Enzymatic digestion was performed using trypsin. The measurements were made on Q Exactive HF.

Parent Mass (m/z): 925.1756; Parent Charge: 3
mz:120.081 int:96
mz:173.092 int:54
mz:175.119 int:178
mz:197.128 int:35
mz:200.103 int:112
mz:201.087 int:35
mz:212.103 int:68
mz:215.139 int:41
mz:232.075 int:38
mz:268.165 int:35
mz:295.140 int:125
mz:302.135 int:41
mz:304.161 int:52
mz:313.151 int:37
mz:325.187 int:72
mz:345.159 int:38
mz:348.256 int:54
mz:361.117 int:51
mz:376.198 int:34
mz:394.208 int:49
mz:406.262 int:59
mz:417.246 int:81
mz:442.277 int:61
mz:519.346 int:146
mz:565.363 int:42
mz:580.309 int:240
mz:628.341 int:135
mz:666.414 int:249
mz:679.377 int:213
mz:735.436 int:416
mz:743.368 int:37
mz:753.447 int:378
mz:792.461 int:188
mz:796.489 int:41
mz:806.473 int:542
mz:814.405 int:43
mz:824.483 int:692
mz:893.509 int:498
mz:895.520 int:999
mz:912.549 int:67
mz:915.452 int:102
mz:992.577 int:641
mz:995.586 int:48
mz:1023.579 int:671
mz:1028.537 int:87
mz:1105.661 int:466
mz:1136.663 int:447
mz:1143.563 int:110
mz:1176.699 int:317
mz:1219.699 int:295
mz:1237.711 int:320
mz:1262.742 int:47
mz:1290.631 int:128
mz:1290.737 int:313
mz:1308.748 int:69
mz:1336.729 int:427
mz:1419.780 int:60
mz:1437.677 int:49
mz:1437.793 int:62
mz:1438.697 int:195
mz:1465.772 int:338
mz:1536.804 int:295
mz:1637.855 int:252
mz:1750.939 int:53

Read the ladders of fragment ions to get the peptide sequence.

Precursor: m/z 925.1756; charge: 3+; neutral mass: 2772.505 Da.

y ladder, starting at 19.018 for water plus a proton, read from the C-terminus:
y1 175.119: +156.101 = R
y2 304.161: +129.042 = E
y3 417.246: +113.085 = L/I
y4 580.309: +163.063 = Y
y5 679.377: +99.068 = V
y6 792.461: +113.084 = L/I
y7 893.509: +101.048 = T
y8 992.577: +99.068 = V
y9 1105.661: +113.084 = L/I
y10 1176.699: +71.038 = A
y11 1336.729: +160.030 = C(+57.02)
y12 1465.772: +129.043 = E
y13 1536.804: +71.032 = A
y14 1637.855: +101.051 = T
y15 1750.939: +113.084 = L/I
From: last y ion; to: whole peptide (MH+); difference: 1022.57 = an unresolved gap

b series, N-terminal residue first, counted from a proton (1.007):
b1 406.262: +405.255 = T with the terminal +304.21
b2 519.346: +113.084 = L/I
b3 666.414: +147.068 = F
b4 753.447: +87.033 = S
b5 824.483: +71.036 = A
b6 895.520: +71.037 = A
b7 1023.579: +128.059 = Q
b8 1136.663: +113.084 = L/I
b9 1237.711: +101.048 = T
b10 1308.748: +71.037 = A
b11 1437.793: +129.045 = E

The matching peptide is (+304.21)-TLFSAAQLTAEC(+57.02)AIVTLVYLER; 2772.506 Da is its calculated mass. The steps do not tell L from I, so the letters chosen there are not shown by the ladders.

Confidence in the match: 0.99
Peaks accounted for: 895.520 (b6), 824.483 (b5), 1023.579 (b7), 992.577 (y8), 806.473 (b5-H2O), 893.509 (y7), 1105.661 (y9), 1136.663 (b8), 1336.729 (y11), 735.436 (b4-H2O), 753.447 (b4), 1465.772 (y12), 1237.711 (b9), 1176.699 (y10), 1290.737 (b10-H2O), 1219.699 (b9-H2O), 1536.804 (y13), 1637.855 (y14), 666.414 (b3), 580.309 (y4), 679.377 (y5), 792.461 (y6), 175.119 (y1), 519.346 (b2), 200.103 (internal AQ), 120.081 (imm(F)), 417.246 (y3), 1308.748 (b10), 1437.793 (b11), 1419.780 (b11-H2O), 406.262 (b1), 173.092 (internal TA), 1750.939 (y15), 304.161 (y2), 361.117 (internal AEC(+57.02)), 995.586 (a7), 796.489 (a5), 302.135 (internal TAE), 215.139 (internal LT), 232.075 (internal C(+57.02)A), 345.159 (internal C(+57.02)AI), 201.087 (internal AE), 197.128 (internal LT-H2O)